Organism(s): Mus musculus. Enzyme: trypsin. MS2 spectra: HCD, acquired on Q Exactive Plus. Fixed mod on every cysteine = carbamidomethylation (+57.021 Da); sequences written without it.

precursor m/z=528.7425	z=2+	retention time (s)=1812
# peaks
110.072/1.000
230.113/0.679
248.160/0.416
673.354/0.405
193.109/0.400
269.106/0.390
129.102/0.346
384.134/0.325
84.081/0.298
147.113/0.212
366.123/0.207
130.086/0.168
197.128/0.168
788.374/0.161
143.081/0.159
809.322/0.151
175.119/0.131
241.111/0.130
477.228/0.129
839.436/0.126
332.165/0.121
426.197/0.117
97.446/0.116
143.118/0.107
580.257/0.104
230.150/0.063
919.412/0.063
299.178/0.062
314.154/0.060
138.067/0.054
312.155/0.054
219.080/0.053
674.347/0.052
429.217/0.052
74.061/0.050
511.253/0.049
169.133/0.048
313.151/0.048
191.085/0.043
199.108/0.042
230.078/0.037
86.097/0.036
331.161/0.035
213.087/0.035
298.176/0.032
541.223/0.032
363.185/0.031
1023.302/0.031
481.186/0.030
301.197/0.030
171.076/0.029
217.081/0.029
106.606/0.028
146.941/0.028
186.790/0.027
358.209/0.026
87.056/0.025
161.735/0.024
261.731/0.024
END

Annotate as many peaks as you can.
y(1)+ = 147.113 | y(2)+ = 248.160 | y(3)+ = 363.185 | y(4)+ = 477.228 | y(6)+ = 673.354 | y(7)+ = 788.374 | y(8)+ = 919.412 | b(2)+ = 269.106 | b(3)+ = 384.134 | b(4)+ = 481.186 | b(5)+ = 580.257 | b(7)+ = 809.322 | y(1)-H2O+ = 129.102 | y(1)-NH3+ = 130.086 | y(2)-H2O+ = 230.150 | y(4)-H2O++ = 230.113 | b(3)-H2O+ = 366.123 | a(2)+ = 241.111 | internal PV-CO = 169.133 | internal PV = 197.128 | internal DP = 213.087 | internal DT = 217.081 | internal ND = 230.078 | internal DPV = 312.155 | internal DPVN = 426.197 | imm T = 74.061 | imm K-NH3 = 84.081 | imm N = 87.056 | imm H = 110.072

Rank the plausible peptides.
1. HMDPVNDTK, 99%

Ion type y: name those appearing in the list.
y1, y2, y3, y4, y6, y7 and y8.

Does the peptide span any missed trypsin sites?
None were missed.